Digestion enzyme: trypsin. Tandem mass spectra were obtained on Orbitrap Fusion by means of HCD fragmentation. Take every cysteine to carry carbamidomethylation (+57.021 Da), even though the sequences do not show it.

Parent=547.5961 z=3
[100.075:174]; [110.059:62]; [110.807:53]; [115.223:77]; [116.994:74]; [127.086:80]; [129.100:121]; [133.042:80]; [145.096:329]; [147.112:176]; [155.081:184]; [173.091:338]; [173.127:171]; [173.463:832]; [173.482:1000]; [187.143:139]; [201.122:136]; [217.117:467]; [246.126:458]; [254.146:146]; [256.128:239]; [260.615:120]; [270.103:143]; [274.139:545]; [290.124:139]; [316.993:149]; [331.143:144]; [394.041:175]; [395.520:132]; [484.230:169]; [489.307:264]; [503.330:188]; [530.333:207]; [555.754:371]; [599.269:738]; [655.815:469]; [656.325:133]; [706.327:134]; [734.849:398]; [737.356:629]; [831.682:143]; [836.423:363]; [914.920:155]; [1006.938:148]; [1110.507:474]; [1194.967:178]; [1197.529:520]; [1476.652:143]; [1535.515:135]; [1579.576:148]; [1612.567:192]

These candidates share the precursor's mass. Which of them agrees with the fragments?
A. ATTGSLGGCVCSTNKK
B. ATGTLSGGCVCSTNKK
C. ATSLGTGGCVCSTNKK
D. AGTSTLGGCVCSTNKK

ATGTLSGGCVCSTNKK (B).

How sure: 0.99
Fragment matches: 129.100 = y1-H2O, 133.042 = immonium C(cam), 145.096 = a2, 147.112 = y1, 155.081 = b2-H2O, 173.091 = b2, 555.754 = y10²⁺, 599.269 = y11²⁺, 655.815 = y12²⁺, 706.327 = y13²⁺, 734.849 = y14²⁺, 737.356 = y6, 836.423 = y7, 1110.507 = y10, 1197.529 = y11, 1476.652 = b15-H2O